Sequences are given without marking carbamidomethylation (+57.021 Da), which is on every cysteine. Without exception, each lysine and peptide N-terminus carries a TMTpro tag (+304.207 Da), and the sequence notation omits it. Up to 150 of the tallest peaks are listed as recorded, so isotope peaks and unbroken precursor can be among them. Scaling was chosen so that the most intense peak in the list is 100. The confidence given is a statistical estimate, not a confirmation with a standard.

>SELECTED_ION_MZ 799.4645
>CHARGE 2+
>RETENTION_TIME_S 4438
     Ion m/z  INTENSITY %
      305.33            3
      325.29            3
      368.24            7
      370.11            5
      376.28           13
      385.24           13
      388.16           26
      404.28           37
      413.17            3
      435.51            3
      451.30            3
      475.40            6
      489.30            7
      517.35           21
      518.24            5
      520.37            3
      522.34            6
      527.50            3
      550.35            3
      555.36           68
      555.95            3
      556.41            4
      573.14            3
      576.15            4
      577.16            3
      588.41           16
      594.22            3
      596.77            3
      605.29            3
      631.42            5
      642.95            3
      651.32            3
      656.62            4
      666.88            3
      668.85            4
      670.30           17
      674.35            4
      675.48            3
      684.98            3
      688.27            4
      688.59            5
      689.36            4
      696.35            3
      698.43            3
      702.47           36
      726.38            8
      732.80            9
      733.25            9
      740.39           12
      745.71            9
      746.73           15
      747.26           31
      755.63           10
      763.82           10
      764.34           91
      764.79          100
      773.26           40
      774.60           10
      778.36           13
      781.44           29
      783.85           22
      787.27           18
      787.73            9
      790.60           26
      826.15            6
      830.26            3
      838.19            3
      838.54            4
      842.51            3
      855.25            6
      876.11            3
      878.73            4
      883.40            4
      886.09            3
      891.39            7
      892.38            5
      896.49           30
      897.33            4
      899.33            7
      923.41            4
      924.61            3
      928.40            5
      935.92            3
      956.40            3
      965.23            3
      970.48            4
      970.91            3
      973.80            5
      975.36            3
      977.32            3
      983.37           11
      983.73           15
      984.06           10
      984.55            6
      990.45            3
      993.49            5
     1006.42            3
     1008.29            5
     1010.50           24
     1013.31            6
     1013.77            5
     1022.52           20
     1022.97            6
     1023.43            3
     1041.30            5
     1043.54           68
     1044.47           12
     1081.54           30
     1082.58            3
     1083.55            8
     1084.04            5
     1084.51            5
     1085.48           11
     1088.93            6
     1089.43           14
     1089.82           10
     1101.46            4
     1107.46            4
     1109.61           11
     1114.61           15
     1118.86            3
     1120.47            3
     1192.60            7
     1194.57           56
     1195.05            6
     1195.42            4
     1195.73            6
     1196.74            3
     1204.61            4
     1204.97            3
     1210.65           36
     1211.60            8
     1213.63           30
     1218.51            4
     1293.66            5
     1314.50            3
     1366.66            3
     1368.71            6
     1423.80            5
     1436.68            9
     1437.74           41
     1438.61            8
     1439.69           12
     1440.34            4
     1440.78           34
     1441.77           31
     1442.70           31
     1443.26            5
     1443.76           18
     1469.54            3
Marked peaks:
385.24: y3 +PLR
555.36: y5 +AV
670.30: y6 +D
896.49: y8 +PE
1010.50: y9 +N
1081.54: y10 +A
1194.57: y11 +L
404.28: b1 +V
517.35: b2 +L
588.41: b3 +A
702.47: b4 +N
1043.54: b7 +PED
1114.61: b8 +A
1213.63: b9 +V
1423.80: b11 +PL
368.24: y3-NH3
993.49: y9-NH3
1293.66: b10-NH3
376.28: a1
489.30: a2
781.44: b5-H2O or y7-H2O
790.60: precursor-H2O++
518.24: b2 M+1
897.33: y8 M+1
1044.47: b7 M+1
1082.58: y10 M+1
Call: VLANPEDAVPLR (prob. 0.99)
Modified residues: only the fixed ones
Elemental formula: C65[13C]7H121N17[15N]2O21
Error: -1.0 ppm
Share of listed intensity explained: 34%
From protein: DNA 3'-5' helicase (KY5_4888, A0A291QEG4)
Location: 468-479
Taxon: Streptomyces formicae
Order taken from the database: P5-E6, P10-L11

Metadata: Sample source (organism): Streptomyces formicae. The sample: material: whole-cell biomass; medium: SFM agar; time: 5 days growth. The proteins were cleaved with trypsin. Data were collected with CID fragmentation on Orbitrap Eclipse. MS2 resolution: low (0.5 m/z tolerance).